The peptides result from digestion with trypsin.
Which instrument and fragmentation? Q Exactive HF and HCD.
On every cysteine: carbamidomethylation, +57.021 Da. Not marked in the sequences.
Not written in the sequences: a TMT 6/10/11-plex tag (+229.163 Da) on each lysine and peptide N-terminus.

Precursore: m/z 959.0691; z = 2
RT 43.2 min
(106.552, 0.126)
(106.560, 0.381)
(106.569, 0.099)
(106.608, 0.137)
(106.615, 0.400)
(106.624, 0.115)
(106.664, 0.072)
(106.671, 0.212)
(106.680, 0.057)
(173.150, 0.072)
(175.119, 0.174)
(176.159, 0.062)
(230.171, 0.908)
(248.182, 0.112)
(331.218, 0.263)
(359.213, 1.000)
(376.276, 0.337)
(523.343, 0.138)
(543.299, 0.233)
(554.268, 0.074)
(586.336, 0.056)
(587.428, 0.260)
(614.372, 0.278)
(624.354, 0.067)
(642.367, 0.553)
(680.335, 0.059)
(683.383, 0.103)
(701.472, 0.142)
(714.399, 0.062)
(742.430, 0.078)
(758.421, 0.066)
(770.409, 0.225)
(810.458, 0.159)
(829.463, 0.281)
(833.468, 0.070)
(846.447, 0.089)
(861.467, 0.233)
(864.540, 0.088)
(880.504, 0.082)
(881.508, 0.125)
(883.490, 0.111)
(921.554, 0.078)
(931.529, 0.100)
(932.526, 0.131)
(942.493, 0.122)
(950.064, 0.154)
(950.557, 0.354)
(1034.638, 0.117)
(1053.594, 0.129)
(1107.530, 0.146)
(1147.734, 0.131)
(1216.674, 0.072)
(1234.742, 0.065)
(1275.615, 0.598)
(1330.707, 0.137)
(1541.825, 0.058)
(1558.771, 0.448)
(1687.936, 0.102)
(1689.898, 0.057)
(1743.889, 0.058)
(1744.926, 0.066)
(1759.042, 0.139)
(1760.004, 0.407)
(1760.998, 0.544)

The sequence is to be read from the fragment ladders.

Precursor (2+) at m/z 959.0691: neutral mass 1916.124 Da.

Beginning at water plus a proton (19.018), read the y ions from the C-terminus:
y1 376.276: +357.258 = K(+229.16)
y2 523.343: +147.067 = F
y3 683.383: +160.040 = C(+57.02)
y4 770.409: +87.026 = S
y5 883.490: +113.081 = L/I
y7 1053.594: +170.104 = a gap, perhaps A + V, or G + L/I
y8 1216.674: +163.080 = Y
y9 1330.707: +114.033 = N
Final y -> MH+: 586.42 = K(+229.16) with the terminal +229.16

b series, N-terminal residue first, counted from a proton (1.007):
b1 587.428: +586.421 = K(+229.16) with the terminal +229.16
b2 701.472: +114.044 = N
b3 864.540: +163.068 = Y
b4 921.554: +57.014 = G
b5 1034.638: +113.084 = L/I
b6 1147.734: +113.096 = L/I

The peptide that matches is KNYGLLSCFK, with a calculated mass of 1916.116 Da. Note that the steps do not separate L from I.

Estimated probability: 99%
Fragment annotation:
230.17: cleaved tag
376.28: y1
523.34: y2
587.43: b1
683.38: y3
701.47: b2
770.41: y4
864.54: b3
883.49: y5
921.55: b4
950.06: parent-18^2
950.56: parent-17^2
1034.64: b5
1053.59: y7
1147.73: b6
1216.67: y8
1234.74: b7
1330.71: y9